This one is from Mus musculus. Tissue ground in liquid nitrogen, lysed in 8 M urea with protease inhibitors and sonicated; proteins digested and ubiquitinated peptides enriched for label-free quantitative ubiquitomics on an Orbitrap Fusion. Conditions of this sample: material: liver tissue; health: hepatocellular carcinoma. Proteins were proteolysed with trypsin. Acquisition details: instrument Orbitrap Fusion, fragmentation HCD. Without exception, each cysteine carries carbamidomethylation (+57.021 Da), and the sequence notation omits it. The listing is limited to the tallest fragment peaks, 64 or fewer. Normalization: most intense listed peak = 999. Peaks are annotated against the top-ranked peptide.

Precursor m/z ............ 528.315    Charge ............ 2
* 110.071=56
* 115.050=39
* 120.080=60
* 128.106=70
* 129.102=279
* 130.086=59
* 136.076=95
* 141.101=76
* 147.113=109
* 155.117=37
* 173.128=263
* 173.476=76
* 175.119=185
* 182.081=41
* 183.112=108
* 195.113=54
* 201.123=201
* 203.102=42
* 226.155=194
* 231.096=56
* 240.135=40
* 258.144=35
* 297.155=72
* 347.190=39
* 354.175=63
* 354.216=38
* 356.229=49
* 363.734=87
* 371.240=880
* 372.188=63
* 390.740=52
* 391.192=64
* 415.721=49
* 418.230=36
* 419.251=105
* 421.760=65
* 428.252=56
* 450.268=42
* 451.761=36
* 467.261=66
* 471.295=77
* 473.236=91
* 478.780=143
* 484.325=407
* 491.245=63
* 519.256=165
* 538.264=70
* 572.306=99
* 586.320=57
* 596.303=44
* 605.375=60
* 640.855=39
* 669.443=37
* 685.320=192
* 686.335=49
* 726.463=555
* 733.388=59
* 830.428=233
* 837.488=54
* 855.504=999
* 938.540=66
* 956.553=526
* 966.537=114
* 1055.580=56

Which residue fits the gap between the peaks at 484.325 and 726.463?
Delta = 242.138; match: lysine (K) with a diglycine remnant of ubiquitin (residue mass 242.138).

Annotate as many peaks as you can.
175.119 y1, 371.240 y3, 484.325 y4, 726.463 y5, 363.734 y5++, 855.504 y6, 428.252 y6++, 956.553 y7, 478.780 y7++, 201.123 b2, 572.306 b4, 354.216 y3-NH3, 837.488 y6-H2O, 419.251 y6-H2O++, 938.540 y7-H2O, 183.112 b2-H2O, 173.128 a2, 203.102 int(TE-CO), 231.096 int(TE), 354.175 int(EK(gg)-H2O), 356.229 int(K(gg)I), 372.188 int(EK(gg)), 473.236 int(TEK(gg)), 586.320 int(TEK(gg)I)

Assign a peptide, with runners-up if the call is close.
VTEK(gg)IPVR (secure)